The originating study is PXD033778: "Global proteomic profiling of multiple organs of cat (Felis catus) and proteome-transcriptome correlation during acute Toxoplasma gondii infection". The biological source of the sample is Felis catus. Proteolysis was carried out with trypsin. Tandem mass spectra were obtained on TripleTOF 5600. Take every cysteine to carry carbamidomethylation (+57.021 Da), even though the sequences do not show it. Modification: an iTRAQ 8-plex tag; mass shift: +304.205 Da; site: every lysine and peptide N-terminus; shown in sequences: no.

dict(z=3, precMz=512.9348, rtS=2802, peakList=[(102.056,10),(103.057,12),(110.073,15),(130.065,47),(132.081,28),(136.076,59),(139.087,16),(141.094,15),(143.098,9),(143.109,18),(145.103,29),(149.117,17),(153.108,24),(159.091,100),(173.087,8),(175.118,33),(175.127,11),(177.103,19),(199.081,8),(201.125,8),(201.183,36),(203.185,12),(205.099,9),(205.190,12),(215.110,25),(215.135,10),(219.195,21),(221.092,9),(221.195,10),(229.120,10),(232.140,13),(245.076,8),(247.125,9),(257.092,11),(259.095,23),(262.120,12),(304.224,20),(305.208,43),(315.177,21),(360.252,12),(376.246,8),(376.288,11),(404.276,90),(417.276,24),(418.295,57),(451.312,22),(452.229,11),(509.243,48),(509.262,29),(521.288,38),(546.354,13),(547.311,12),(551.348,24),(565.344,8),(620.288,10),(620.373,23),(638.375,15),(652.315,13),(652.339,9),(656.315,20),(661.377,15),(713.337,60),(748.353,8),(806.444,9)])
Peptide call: VFSWGFGGYGR (confidence 0.99)
Elemental formula: C67[13C]7H101N18[15N]O17
Monoisotopic mass: 1535.7828 Da
Precursor mass error: -0.2 ppm
Intensity explained: 40%
Backbone bonds with an ion: 9 of 10
Source protein: Regulator of chromosome condensation 2 (RCC2, A0ABI8AE57)
Taxon: Felis catus
Precursor neutral mass: 1535.783 Da
Fragment assignments:
  175.118 y1
  232.140 y2
  452.229 y4
  509.243 y5
  656.315 y6
  713.337 y7
  404.276 b1
  551.348 b2
  638.375 b3
  215.110 y2-NH3
  620.373 b3-H2O
  806.444 b4-H2O
  376.288 a1
  262.120 int. GFG
  136.076 imm Y
  159.091 imm W